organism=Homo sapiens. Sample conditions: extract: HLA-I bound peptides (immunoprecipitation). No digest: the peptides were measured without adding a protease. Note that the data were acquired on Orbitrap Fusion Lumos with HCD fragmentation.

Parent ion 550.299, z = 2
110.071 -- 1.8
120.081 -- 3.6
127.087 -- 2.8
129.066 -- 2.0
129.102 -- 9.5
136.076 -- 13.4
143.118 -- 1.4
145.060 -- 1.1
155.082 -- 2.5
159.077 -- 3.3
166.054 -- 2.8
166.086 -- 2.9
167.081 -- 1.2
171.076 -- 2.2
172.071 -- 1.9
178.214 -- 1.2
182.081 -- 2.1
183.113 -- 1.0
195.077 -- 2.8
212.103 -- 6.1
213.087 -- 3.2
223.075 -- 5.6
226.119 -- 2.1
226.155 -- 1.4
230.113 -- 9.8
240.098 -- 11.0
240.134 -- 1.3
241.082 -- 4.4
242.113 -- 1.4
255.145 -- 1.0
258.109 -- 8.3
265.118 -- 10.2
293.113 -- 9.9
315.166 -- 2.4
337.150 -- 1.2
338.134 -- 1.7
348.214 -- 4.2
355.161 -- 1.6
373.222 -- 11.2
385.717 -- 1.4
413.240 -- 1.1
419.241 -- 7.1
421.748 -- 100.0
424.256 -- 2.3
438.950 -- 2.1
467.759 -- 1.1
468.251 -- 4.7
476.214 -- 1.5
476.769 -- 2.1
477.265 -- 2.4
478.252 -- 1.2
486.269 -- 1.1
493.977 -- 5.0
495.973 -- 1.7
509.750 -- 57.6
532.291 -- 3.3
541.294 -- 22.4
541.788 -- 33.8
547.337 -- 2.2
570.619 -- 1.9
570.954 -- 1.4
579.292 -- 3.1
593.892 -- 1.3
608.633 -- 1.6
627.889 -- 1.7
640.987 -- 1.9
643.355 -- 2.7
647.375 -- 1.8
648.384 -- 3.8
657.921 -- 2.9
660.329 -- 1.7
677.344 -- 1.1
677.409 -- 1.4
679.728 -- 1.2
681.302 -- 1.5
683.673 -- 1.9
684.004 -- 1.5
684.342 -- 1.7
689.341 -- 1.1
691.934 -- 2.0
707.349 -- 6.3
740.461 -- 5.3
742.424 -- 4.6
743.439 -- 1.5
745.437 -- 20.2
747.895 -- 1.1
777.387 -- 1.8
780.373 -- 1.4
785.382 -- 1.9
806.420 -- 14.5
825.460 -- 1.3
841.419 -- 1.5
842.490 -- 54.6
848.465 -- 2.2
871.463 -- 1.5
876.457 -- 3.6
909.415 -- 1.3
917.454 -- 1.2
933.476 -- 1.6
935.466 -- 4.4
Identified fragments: {"y1 +F": 166.086, "y3 +PR": 419.241, "y4 +K": 547.337, "y5 +T": 648.384, "y6 +P": 745.437, "y6^2": 373.222, "y7 +P": 842.490, "y7^2": 421.748, "y8^2 +E": 486.269, "b2 +QE": 258.109, "b3 +P": 355.161, "b8^2": 467.759, "y7-NH3": 825.460, "y7-NH3^2": 413.240, "y8-H2O^2": 477.265, "b2-H2O": 240.098, "b2-NH3": 241.082, "b3-H2O": 337.150, "b3-NH3": 338.134, "a2": 230.113, "precursor-H2O^2": 541.294, "precursor-NH3^2": 541.788, "internal KP": 226.155, "internal PPTK": 424.256, "internal PPTKPR": 677.409, "Imm-F": 120.081}
Suggested sequence: QEPPTKPRF
Match confidence: very strong
Bond coverage: 7 of 8
From protein: Histone deacetylase 4 (HDAC4, P56524)
Protein positions: 644-652
Observed mass: 1098.583 Da
Order not shown by the fragments: P7-R8
Looks chimeric with: YEVQRTVGM[+15.9949] [z=2] - y1 166.054, y2 223.075, b2 293.113, y5 579.292, y6 707.349, b6 777.387, y7 806.420, b7 876.457, b8 933.476, y8 935.466